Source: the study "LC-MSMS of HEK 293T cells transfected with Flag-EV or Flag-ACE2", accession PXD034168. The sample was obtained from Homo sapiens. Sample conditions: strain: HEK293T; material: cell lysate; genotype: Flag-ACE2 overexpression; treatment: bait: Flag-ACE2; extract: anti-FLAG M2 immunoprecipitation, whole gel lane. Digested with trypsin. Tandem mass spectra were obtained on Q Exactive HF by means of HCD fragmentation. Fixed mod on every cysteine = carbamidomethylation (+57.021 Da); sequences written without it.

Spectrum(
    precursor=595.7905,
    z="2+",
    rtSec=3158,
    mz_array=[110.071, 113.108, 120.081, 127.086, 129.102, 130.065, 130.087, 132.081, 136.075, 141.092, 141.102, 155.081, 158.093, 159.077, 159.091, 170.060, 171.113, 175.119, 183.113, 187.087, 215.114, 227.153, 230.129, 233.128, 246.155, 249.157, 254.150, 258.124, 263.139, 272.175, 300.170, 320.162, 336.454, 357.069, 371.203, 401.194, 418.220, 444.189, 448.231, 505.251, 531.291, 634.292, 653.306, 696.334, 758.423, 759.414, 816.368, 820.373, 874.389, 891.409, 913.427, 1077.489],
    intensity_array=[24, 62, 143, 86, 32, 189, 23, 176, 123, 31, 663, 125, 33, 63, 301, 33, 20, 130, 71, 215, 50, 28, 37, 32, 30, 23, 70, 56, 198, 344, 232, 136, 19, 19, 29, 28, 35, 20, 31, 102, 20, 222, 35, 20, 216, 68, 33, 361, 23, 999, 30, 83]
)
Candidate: unidentified
Neutral mass: 1189.566 Da